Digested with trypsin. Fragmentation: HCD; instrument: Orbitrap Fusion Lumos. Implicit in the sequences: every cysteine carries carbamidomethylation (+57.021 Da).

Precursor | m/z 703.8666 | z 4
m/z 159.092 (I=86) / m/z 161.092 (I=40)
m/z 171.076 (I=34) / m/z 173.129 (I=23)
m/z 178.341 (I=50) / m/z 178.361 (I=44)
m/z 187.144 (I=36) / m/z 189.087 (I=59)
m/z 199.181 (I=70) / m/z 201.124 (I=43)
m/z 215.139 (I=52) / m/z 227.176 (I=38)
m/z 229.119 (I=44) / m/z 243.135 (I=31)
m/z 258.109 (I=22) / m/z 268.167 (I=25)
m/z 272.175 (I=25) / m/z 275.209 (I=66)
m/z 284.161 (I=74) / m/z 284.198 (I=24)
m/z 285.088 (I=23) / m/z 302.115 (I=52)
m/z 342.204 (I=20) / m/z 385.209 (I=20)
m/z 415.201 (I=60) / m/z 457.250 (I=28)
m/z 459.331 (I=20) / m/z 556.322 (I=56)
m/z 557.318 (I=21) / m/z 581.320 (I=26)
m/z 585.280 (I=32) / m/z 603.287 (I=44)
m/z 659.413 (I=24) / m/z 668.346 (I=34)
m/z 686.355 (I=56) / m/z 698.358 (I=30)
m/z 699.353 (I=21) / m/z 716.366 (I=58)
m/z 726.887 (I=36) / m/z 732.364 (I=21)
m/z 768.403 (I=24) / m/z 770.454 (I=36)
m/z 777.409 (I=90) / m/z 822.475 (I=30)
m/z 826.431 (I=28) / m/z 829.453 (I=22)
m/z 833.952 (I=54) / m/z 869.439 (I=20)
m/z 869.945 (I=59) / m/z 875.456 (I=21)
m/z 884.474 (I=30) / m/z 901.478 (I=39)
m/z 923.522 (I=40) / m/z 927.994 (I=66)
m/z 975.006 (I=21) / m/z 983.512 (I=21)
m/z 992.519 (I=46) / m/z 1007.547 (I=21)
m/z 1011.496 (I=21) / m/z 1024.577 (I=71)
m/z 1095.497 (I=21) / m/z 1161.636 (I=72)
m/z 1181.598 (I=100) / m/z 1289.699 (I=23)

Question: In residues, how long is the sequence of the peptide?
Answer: 24 amino acid residues.

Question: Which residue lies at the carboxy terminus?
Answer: Lysine, symbol K.

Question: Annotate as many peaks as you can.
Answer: 777.409 is y13^2; 159.092 is immonium W; 284.161 is b3-18; 1161.636 is y10; 1024.577 is y9; 199.181 is int(LL-28); 927.994 is y16^2; 275.209 is y2; 415.201 is int(LWD); 189.087 is b2; 716.366 is b6; 833.952 is y14^2; 302.115 is int(WD); 215.139 is int(TL); 992.519 is y17^2; 229.119 is int(DL); 603.287 is b5; 201.124 is int(SL); 161.092 is a2; 923.522 is y8; 227.176 is int(LL); 187.144 is int(TL-28); 726.887 is y12^2; 171.076 is b2-18; 585.280 is b5-18; 243.135 is int(LE); 698.358 is b6-18; 884.474 is y15^2; 822.475 is y7; 581.320 is y10^2; 768.403 is y13-18^2; 659.413 is y6; 173.129 is int(SL-28); 1289.699 is y11; 829.453 is b7; 983.512 is y17-18^2; 1007.547 is y9-17; 875.456 is y22^3; 459.331 is y4; 385.209 is int(AEAI); 342.204 is int(DLL)

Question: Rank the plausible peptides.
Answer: TSLWDLLESTLTYQHTTYAEAIKK
Certainty: 99%

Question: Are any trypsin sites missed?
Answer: No cut occurred after K23, so the count is 1.

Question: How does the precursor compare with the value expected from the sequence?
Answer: The theoretical value, m/z 703.8655, yields a relative error of +1.5 ppm.